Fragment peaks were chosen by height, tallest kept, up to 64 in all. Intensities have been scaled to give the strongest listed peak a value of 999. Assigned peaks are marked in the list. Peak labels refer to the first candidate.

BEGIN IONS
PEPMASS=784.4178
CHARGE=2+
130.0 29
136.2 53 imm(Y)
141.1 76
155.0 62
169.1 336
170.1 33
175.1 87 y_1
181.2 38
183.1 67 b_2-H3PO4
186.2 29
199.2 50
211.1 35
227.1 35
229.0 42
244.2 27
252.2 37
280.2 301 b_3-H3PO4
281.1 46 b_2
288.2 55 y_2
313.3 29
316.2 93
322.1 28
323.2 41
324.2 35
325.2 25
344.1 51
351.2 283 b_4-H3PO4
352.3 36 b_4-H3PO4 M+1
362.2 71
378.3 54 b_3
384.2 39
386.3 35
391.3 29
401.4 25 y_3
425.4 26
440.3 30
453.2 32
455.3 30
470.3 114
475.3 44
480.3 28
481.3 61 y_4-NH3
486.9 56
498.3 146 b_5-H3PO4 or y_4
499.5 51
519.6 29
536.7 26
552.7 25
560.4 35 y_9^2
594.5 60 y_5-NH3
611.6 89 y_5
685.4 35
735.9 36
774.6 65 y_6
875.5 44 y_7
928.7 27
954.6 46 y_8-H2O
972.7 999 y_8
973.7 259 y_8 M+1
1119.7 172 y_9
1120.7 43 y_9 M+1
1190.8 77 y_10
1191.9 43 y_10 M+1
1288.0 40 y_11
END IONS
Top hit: S(ph)LPAFPTYLPLIR
Match confidence: 0.99
Modified residues: phosphorylation on S1 | Precursor mass error: -0.0 ppm | Matched intensity: 63% | Source protein: Lysosomal-trafficking regulator (Lyst, P97412) | Position in protein: 2099-2111 | Organism: Mus musculus | Neutral mass: 1566.821 Da | Order taken from the database: S1-L2, L9-P10

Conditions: The sample is from Mus musculus. These spectra were measured on Orbitrap Fusion Lumos. Fragments were measured at unit resolution, so match them within 0.5 m/z.